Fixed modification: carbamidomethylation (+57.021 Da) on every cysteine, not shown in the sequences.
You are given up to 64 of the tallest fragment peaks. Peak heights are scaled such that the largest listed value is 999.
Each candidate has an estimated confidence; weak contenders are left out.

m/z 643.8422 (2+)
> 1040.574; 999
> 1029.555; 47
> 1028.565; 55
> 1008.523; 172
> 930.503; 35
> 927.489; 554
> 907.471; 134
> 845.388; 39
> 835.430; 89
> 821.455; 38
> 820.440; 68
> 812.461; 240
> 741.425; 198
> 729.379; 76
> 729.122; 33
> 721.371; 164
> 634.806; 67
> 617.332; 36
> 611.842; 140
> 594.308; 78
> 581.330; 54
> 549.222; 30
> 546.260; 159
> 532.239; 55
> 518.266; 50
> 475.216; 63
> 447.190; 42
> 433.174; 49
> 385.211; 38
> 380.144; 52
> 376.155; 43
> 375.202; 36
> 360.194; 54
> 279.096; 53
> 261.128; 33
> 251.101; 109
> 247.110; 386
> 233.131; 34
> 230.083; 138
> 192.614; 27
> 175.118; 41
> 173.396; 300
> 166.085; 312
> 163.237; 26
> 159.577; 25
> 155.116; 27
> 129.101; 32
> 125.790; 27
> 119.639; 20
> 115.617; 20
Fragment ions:
175.12 y1+
375.20 y3+
741.43 y7+
812.46 y8+
927.49 y9+
1040.57 y10+
594.31 y11++
247.11 b2+
360.19 b3+
475.22 b4+
546.26 b5+
581.33 b6-CH4SO+
518.27 a5+
611.84 prec-CH4SO++
233.13 internal-M[Oxidation]I-CO
261.13 internal-M[Oxidation]I
376.16 internal-M[Oxidation]ID
447.19 internal-M[Oxidation]IDA
Sequence: VM[Oxidation]IDAVPVAAER
Certainty: 99%
Modified residues: oxidation on M2 | Formula: C55H95N15O18S | Precursor mass error: -0.1 ppm | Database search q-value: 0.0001 | From protein: Folylpolyglutamate synthase (fgs, A0A0D8FXS4) | Organism: Ferrimicrobium acidiphilum | Order not fixed by the main ion series: V6-A9, A10-E11

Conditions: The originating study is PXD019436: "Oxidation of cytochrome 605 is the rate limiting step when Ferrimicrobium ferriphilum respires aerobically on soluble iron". Sample organism: Ferrimicrobium acidiphilum DSM 19497. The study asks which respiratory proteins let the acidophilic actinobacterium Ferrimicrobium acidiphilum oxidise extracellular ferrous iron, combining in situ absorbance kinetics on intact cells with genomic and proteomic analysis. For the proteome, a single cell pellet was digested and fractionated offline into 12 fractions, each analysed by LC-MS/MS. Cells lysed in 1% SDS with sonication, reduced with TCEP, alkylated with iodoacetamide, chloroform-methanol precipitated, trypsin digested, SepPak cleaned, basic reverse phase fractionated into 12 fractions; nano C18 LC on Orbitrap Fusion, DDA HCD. Experimental condition: run type: fraction series; strain: DSM 19497; material: cells; fraction: basic reverse phase fraction 06. Proteins were subjected to digestion with trypsin. Instrument: Orbitrap Fusion; fragmentation: HCD.